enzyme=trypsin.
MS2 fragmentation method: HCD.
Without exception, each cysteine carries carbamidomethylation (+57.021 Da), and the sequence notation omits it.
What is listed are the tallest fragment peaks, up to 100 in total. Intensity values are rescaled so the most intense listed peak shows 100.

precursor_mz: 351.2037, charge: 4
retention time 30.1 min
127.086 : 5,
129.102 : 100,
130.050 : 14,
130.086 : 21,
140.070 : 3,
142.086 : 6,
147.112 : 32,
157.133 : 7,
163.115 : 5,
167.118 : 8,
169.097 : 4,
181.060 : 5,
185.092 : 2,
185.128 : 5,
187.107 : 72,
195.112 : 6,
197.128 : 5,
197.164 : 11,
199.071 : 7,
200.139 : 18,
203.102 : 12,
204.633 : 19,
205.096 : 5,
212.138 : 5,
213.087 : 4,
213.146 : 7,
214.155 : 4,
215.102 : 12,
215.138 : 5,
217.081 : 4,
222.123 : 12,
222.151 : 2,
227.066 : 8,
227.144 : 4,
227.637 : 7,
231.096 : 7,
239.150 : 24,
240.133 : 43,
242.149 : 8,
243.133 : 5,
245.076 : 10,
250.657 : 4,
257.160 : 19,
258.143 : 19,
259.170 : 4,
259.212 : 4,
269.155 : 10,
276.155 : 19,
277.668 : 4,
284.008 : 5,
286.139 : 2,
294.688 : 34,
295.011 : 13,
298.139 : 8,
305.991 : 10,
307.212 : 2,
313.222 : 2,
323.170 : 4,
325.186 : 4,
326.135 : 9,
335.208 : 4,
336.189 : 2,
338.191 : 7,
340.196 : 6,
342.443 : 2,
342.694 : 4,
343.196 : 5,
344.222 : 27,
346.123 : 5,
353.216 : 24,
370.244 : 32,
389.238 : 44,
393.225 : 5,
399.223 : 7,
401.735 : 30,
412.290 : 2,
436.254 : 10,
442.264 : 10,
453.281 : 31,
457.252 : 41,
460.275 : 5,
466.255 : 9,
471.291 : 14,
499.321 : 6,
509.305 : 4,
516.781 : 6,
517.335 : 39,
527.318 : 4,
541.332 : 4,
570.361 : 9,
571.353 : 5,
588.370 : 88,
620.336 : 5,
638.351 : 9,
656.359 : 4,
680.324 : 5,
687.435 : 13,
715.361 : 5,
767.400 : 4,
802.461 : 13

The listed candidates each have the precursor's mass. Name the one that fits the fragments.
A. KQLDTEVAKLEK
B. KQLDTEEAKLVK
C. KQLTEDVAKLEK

Candidate C.

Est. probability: 99%
Fragment assignments:
y1-H2O+: 129.102
y5+: 588.370
internal DV-CO: 187.107
y3+: 389.238
b2-NH3+: 240.133
y8-H2O++: 457.252
y4+: 517.335
y5++: 294.688
b3+: 370.244
y1+: 147.112
b4-H2O+: 453.281
y7++: 401.735
y6++: 344.222
b3-NH3+: 353.216
b2-H2O+: 239.150
y1-NH3+: 130.086
y2+: 276.155
b2+: 257.160
y2-H2O+: 258.143
internal AK: 200.139
b4+: 471.291
y7+: 802.461
y6+: 687.435
internal DV: 215.102
internal TE-CO: 203.102
internal ED: 245.076
internal AKLE: 442.264
y5-H2O+: 570.361
y8++: 466.255
internal ED-H2O: 227.066
internal QL: 242.149
b4-NH3++: 227.637
internal TE: 231.096
y9++: 516.781
y4-H2O+: 499.321
internal LE: 243.133
b6+: 715.361
internal QLT: 343.196
internal TED: 346.123
internal LT: 215.138
internal LT-H2O: 197.128
y7-NH3++: 393.225
internal ED-CO: 217.081
internal QL-CO: 214.155
b4-H2O++: 227.144
y4-NH3++: 250.657
internal TE-H2O: 213.087
internal QLT-H2O: 325.186
y4++: 259.170
internal VAKL: 412.290
internal AKL: 313.222
internal DVA: 286.139